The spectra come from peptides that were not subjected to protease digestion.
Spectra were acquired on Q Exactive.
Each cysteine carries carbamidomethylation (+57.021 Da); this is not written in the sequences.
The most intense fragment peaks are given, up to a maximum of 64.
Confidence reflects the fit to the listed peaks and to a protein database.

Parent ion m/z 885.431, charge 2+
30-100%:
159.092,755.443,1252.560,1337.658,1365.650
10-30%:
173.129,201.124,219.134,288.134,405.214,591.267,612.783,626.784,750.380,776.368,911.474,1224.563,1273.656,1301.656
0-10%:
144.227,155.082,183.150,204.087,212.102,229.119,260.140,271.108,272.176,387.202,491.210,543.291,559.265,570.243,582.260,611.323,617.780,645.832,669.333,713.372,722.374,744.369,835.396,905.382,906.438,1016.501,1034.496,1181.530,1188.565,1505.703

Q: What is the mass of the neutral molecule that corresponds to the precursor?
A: Evaluating 2 × (m/z − 1.00728) gives 1768.847 Da.

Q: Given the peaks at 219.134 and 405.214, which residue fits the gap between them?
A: The distance between the peaks is 186.080, which fits the residue mass of tryptophan (W), 186.079.

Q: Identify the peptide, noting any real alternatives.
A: LSFDESRAQM(+15.99)ALWTV (almost certain, 99%)

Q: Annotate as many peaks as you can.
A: 1365.65 b12, 159.09 imm. W, 1252.56 b11, 1337.66 a12, 1301.66 b12-CH4SO, 219.13 y2, 591.27 b10^2, 626.78 b11^2, 776.37 b13^2, 201.12 b2, 288.13 internal WT, 405.21 y3, 173.13 a2, 1224.56 a11, 835.40 b7, 1034.50 b9, 260.14 internal WT-CO, 1181.53 b10, 1188.57 b11-CH4SO, 617.78 b11-H2O^2, 906.44 b8, 387.20 y3-H2O, 582.26 b10-H2O^2

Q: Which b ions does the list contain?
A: b2, b7, b8, b9, b10, b11, b12 and b13.